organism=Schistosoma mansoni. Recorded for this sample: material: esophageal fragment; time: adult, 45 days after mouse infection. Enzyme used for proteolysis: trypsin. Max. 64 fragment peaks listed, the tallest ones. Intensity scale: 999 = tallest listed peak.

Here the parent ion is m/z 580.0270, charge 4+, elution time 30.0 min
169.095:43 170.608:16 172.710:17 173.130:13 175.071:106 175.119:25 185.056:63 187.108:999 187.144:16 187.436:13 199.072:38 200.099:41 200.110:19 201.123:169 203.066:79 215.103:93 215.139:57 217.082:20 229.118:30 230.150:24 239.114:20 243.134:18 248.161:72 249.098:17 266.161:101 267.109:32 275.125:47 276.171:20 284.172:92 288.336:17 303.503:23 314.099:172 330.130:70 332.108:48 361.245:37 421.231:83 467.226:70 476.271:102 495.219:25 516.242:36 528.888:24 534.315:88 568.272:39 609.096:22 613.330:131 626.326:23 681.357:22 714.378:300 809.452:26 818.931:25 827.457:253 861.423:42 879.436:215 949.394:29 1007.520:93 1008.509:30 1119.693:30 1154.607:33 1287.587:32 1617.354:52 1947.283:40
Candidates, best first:
#1 DVDLEHSTEHFKTEDIHHK: probable, 90%
PTMs: none | Molecular formula: C100H149N29O35 | Monoisotopic mass: 2316.0771 Da | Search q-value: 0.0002 | Residues the ladder does not order: D1-V2, L4-F11, T13-D15, H18-K19
Annotation:
- a(2), 187.108
- b(2), 215.103
- y(2)-H2O, 266.161
- y(2), 284.172
- b(3), 330.130
- y(3), 421.231
- internal-LEHS, 467.226
- internal-DLEH, 495.219
- y(4), 534.315
- y(7)-H2O, 861.423
- y(7), 879.436
- y(8), 1007.520